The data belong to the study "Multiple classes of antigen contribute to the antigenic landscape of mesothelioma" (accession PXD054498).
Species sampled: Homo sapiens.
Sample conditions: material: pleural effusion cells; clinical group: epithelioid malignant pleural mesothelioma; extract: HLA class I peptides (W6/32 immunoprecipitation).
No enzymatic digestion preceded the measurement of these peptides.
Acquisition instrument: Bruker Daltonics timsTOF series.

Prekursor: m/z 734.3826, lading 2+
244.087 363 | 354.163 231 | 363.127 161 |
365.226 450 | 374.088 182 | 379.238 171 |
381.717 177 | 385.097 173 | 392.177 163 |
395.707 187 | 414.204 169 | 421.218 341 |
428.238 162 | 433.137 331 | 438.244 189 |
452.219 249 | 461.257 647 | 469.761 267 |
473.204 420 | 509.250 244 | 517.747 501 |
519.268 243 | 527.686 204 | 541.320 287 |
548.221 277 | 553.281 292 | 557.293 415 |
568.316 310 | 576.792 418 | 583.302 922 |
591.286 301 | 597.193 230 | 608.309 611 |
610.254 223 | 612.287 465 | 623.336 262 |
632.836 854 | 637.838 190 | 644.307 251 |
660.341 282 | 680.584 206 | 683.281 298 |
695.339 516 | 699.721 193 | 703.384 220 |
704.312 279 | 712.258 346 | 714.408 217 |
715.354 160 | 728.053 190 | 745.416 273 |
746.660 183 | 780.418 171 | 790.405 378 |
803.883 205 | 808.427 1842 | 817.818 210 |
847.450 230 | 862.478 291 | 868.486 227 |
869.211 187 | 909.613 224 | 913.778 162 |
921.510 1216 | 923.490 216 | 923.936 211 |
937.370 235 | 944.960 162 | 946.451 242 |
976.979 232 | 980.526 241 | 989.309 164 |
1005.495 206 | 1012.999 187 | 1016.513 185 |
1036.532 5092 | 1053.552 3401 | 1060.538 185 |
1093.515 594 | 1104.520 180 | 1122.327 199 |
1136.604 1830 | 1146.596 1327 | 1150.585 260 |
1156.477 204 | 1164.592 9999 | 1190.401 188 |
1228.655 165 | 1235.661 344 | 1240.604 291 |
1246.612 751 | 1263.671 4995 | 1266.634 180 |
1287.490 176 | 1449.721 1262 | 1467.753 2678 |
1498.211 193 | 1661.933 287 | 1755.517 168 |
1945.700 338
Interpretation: KVHNESILDQVW (very high)
Modifications: none | Protein: Cell growth-regulating nucleolar protein (LYAR, Q9NX58) | Position in protein: 123-134
Peak labels:
y5	660.341
y10	1240.604
b3	365.226
b5	608.309
b6	695.339
b7	808.427
b8	921.510
b8^2	461.257
b9	1036.532
b10	1164.592
b11	1263.671
y3-H2O	414.204
y10-NH3^2	612.287
b5-NH3	591.286
b7-H2O	790.405
b7-H2O^2	395.707
b10-H2O	1146.596
b11-H2O^2	623.336
a10	1136.604
a11	1235.661
precursor	1467.753
int NE	244.087